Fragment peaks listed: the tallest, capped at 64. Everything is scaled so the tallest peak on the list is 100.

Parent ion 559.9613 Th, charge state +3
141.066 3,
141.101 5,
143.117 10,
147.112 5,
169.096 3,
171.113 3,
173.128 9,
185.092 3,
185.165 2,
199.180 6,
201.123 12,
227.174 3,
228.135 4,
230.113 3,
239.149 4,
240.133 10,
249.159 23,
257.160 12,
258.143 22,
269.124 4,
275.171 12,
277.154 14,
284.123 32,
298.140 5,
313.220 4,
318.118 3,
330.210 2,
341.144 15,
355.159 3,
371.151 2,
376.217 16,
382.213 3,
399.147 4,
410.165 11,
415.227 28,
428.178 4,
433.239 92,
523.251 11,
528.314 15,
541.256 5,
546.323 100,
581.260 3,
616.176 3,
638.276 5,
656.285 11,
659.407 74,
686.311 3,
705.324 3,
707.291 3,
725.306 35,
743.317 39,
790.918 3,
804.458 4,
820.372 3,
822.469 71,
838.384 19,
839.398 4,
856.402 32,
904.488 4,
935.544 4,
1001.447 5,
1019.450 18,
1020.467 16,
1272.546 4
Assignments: y1 147.112, y2 275.171, y3 376.217, y4 433.239, y5 546.323, y6 659.407, y6++ 330.210, y7 822.469, y8 935.544, b2 201.123, b7 656.285, b8 743.317, b9 856.402, y2-H2O 257.160, y2-NH3 258.143, y4-H2O 415.227, y5-H2O 528.314, y7-H2O 804.458, b3-H2O 298.140, b6-H2O 581.260, b7-H2O 638.276, b8-H2O 725.306, b9-H2O 838.384, b10-H2O 1001.447, a2 173.128, internal-PA-CO 141.101, internal-LG-CO 143.117, internal-PA 169.096, internal-LG 171.113, internal-IL-CO 199.180, internal-IL 227.174, internal-TQ 230.113, internal-LY-CO 249.159, internal-LY 277.154, internal-DPA 284.123, internal-PADG 341.144, internal-DPAD 399.147, internal-PADGS 428.178, internal-PADGSL 541.256
Top candidate: LSDPADGSLYILGTQK, probability 0.99
Molecular formula: C74H120N18O26 | Theoretical neutral mass: 1676.8621 Da | Backbone bonds with an ion: 10 of 15 | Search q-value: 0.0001 | Source protein: Serine/threonine-protein kinase/endoribonuclease IRE2 (ERN2, Q76MJ5) | Position in protein: 82-97 | Observed mass: 1676.862 Da | Specificity: one end was not made by the enzyme | Stretches of unproven order: L1-S2, D3-G7

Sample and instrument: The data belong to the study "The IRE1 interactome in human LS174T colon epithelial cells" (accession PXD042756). Species: Homo sapiens. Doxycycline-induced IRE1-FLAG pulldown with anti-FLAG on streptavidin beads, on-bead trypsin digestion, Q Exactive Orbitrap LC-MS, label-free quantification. Recorded for this sample: strain: LS174T; material: colon epithelial cell line. For digestion, trypsin was used. MS/MS acquired on Q Exactive. Processing: isotope clusters collapsed and converted to charge 1; other peaks left as measured.